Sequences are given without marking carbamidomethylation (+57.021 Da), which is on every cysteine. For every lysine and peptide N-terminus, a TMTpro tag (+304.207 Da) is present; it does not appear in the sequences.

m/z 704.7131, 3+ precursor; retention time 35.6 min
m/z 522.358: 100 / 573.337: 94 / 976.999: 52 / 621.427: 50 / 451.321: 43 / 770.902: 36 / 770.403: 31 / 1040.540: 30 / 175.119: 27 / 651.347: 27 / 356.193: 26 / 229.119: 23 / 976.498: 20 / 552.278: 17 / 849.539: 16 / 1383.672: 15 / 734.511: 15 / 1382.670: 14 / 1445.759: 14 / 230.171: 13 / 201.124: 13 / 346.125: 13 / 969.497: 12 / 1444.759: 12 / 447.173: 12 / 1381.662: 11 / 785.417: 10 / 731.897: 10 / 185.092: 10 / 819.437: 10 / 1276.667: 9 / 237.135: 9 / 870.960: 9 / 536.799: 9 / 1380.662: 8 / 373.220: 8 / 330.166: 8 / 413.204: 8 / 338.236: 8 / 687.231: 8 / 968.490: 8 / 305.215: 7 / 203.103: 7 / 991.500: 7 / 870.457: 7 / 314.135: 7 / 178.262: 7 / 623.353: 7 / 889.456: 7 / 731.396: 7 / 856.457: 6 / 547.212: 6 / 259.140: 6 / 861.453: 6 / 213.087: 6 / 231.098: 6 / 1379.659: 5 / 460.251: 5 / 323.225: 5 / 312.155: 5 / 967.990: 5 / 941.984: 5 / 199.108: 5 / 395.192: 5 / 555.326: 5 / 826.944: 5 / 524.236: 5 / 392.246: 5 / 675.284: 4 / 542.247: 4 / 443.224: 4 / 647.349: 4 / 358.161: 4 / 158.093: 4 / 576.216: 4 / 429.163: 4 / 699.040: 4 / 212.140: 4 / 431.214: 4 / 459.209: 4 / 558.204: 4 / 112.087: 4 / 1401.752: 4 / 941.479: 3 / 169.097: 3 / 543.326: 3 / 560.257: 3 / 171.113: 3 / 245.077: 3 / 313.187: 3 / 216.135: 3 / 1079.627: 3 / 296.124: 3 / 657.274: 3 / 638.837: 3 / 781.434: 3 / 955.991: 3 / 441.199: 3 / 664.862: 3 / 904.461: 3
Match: SCVPAPRPSAPDLSPTR (confidence 99%)
PTMs: only the fixed ones
Calculated monoisotopic mass: 2111.1118 Da
Precursor mass error: +2.7 ppm
Matched intensity: 42%
Bonds covered: 11 of 16
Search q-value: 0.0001
Precursor neutral mass: 2111.117 Da
What each peak is: {"y1": 175.119, "y3": 373.220, "y4": 460.251, "y5": 573.337, "y7": 785.417, "y8": 856.457, "y10": 1040.540, "y12 2+": 647.349, "y14 2+": 731.396, "b1": 392.246, "b2": 552.278, "b3": 651.347, "b5": 819.437, "b7 2+": 536.799, "b12 2+": 770.403, "b13 2+": 826.944, "b14 2+": 870.457, "y1-NH3": 158.093, "y2-NH3": 259.140, "y3-NH3": 356.193, "y4-NH3": 443.224, "y5-H2O": 555.326, "y12-NH3": 1276.667, "y12-NH3 2+": 638.837, "y14-NH3": 1444.759, "b14-H2O 2+": 861.453, "a3": 623.353, "prec-NH3 3+": 699.040, "internal-PDLS": 413.204, "imm(R-NH3)": 112.087, "whole tag": 305.215, "y14 2+ 13C": 731.897, "b12 2+ 13C": 770.902, "b14 2+ 13C": 870.960, "y14-NH3 13C": 1445.759}

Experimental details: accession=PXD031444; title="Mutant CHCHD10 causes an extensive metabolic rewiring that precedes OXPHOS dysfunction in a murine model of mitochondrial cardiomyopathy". Sample from Mus musculus. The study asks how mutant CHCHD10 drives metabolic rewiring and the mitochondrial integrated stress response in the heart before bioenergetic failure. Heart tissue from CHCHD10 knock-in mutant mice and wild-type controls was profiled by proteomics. Sample conditions: material: heart. The protease here was trypsin. The peptide ions were fragmented by HCD; the mass spectrometer was Orbitrap Fusion Lumos.